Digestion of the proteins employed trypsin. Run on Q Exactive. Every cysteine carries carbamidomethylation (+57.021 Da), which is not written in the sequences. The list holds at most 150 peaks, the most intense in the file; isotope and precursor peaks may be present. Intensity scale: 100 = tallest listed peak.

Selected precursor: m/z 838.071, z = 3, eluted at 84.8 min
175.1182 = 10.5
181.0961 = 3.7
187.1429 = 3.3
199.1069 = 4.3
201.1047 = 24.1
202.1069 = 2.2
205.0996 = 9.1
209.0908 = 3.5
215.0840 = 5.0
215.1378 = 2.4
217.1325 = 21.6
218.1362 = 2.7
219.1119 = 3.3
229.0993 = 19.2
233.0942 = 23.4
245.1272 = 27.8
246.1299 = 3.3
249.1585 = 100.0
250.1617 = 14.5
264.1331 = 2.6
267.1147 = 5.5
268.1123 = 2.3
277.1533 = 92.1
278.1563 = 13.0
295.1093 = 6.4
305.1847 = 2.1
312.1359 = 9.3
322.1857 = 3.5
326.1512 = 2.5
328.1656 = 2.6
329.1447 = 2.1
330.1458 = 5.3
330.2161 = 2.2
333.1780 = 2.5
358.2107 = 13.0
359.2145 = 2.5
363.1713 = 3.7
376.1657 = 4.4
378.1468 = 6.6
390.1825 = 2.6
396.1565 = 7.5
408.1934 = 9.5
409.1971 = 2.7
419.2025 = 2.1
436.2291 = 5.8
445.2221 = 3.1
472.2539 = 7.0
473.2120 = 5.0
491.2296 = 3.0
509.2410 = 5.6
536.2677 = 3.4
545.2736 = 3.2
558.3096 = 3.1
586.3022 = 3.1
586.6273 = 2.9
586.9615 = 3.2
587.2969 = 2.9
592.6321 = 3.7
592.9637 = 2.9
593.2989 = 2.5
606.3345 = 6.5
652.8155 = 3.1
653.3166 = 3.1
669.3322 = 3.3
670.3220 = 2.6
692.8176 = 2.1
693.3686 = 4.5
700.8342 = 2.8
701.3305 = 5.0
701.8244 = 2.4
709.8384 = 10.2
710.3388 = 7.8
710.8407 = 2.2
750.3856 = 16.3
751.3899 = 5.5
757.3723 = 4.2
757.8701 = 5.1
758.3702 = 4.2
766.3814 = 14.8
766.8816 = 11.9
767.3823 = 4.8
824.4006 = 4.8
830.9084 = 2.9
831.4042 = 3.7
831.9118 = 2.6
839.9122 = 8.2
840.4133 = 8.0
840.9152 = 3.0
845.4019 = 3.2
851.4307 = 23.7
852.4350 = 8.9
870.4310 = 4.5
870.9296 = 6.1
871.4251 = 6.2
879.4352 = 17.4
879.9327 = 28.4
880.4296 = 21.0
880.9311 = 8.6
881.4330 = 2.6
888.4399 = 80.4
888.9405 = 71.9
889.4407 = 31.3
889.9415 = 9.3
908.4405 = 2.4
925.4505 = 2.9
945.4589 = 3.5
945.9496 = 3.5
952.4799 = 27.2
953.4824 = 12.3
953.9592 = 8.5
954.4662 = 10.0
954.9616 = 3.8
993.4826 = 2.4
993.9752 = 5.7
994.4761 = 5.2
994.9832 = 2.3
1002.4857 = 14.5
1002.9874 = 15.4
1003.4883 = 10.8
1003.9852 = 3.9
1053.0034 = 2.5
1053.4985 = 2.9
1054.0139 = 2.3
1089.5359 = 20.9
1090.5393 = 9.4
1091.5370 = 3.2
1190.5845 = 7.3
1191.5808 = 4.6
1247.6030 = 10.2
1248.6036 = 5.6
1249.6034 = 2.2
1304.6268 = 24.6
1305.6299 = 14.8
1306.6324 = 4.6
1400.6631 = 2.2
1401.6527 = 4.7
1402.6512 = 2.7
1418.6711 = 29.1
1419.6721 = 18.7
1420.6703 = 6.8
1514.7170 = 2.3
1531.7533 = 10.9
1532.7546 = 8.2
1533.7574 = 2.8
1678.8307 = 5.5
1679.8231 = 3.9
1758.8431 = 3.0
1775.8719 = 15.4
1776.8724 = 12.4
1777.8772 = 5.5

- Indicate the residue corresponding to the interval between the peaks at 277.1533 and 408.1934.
  The separation is 131.0401, consistent with methionine (M) at residue mass 131.0405.

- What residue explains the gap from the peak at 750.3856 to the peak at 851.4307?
  Subtraction gives 101.0451, which matches the residue mass of threonine (T) (101.0477).

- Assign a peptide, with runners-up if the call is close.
  LYMTPMPFLNGGTHTTGSGLNFR
Match confidence: 0.99

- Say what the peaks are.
  175.1182 = y1+ +R; 322.1857 = y2+ +F; 436.2291 = y3+ +N; 606.3345 = y5+ +GL; 693.3686 = y6+ +S; 750.3856 = y7+ +G; 851.4307 = y8+ +T; 952.4799 = y9+ +T; 1089.5359 = y10+ +H; 545.2736 = y10++; 1190.5845 = y11+ +T; 1247.6030 = y12+ +G; 1304.6268 = y13+ +G; 652.8155 = y13++; 1418.6711 = y14+ +N; 709.8384 = y14++; 1531.7533 = y15+ +L; 766.3814 = y15++; 1678.8307 = y16+ +F; 839.9122 = y16++; 1775.8719 = y17+ +P; 888.4399 = y17++; 1002.4857 = y19++ +PM; 1053.0034 = y20++ +T; 277.1533 = b2+ +LY; 408.1934 = b3+ +M; 509.2410 = b4+ +T; 419.2025 = y3-NH3+; 536.2677 = y10-H2O++; 1400.6631 = y14-H2O+; 1401.6527 = y14-NH3+; 700.8342 = y14-H2O++; 701.3305 = y14-NH3++; 1514.7170 = y15-NH3+; 757.3723 = y15-H2O++; 757.8701 = y15-NH3++; 830.9084 = y16-H2O++; 1758.8431 = y17-NH3+; 879.4352 = y17-H2O++; 879.9327 = y17-NH3++; 993.4826 = y19-H2O++; 993.9752 = y19-NH3++; 390.1825 = b3-H2O+; 491.2296 = b4-H2O+; 249.1585 = a2+; 181.0961 = int(TP-H2O); 199.1069 = int(TP); 201.1047 = int(PM-CO); 205.0996 = int(MT-CO); 215.0840 = int(MT-H2O); 217.1325 = int(PF-CO); 229.0993 = int(PM); 233.0942 = int(MT); 245.1272 = int(PF); 267.1147 = int(YM-CO); 295.1093 = int(YM); 312.1359 = int(MTP-H2O); 326.1512 = int(PMP); 330.1458 = int(MTP); 358.2107 = int(PFL); 376.1657 = int(MPF); 378.1468 = int(YMT-H2O); 396.1565 = int(YMT); 472.2539 = int(PFLN); 586.3022 = int(PMPFL); 202.1069 = int(PM-CO) 13C; 218.1362 = int(PF-CO) 13C; 246.1299 = int(PF) 13C; 250.1617 = a2+ 13C; 278.1563 = b2+ 13C; 359.2145 = int(PFL) 13C; 409.1971 = b3+ 13C; 653.3166 = y13++ 13C; 710.3388 = y14++ 13C; 710.8407 = y14++ 13C2; 751.3899 = y7+ 13C; 758.3702 = y15-NH3++ 13C; 766.8816 = y15++ 13C; 767.3823 = y15++ 13C2; 831.4042 = y16-H2O++ 13C; 831.9118 = y16-H2O++ 13C2; 840.4133 = y16++ 13C; 840.9152 = y16++ 13C2; 852.4350 = y8+ 13C; 880.4296 = y17-NH3++ 13C; 880.9311 = y17-NH3++ 13C2; 881.4330 = y17-NH3++ 13C3; 888.9405 = y17++ 13C; 889.4407 = y17++ 13C2; 889.9415 = y17++ 13C3; 953.4824 = y9+ 13C; 994.4761 = y19-NH3++ 13C; 994.9832 = y19-NH3++ 13C2; 1002.9874 = y19++ 13C; 1003.4883 = y19++ 13C2; 1003.9852 = y19++ 13C3; 1053.4985 = y20++ 13C; 1090.5393 = y10+ 13C; 1091.5370 = y10+ 13C2; 1191.5808 = y11+ 13C; 1248.6036 = y12+ 13C; 1249.6034 = y12+ 13C2; 1305.6299 = y13+ 13C; 1306.6324 = y13+ 13C2; 1402.6512 = y14-NH3+ 13C; 1419.6721 = y14+ 13C; 1420.6703 = y14+ 13C2; 1532.7546 = y15+ 13C; 1533.7574 = y15+ 13C2; 1679.8231 = y16+ 13C; 1776.8724 = y17+ 13C; 1777.8772 = y17+ 13C2

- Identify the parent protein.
  Plastocyanin-like domain-containing protein (NITMOv2_3660, A0A0K2GHG0), residues 1050 to 1072.